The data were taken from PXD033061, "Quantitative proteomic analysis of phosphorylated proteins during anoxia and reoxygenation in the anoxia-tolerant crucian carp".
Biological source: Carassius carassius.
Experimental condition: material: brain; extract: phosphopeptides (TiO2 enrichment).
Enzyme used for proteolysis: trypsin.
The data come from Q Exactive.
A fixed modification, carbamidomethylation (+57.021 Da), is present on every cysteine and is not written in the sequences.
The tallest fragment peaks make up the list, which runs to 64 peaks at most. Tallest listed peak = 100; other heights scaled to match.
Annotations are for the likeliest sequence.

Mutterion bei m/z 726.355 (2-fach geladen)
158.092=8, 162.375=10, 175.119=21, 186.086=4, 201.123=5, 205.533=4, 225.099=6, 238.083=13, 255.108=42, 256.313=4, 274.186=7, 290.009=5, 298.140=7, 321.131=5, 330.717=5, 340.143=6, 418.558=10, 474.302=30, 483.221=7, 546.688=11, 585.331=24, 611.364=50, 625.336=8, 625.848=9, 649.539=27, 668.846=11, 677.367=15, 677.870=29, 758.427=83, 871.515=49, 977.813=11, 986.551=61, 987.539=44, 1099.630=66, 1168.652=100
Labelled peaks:
* 158.092 = a2
* 175.119 = y1
* 186.086 = b2
* 201.123 = SI internal
* 225.099 = HS internal
* 255.108 = b3-98
* 274.186 = y2
* 474.302 = y4
* 483.221 = b5-98
* 611.364 = y5
* 677.367 = precursor-98^2+
* 758.427 = y6
* 871.515 = y7
* 986.551 = y8
* 1099.630 = y9
* 1168.652 = y10-98
Ranking:
* NAS[+79.9663]IDIFHSIVR (99%)
PTMs: phosphorylation on S3
Formula: C61H99N18O21P
Bonds covered: 9 of 11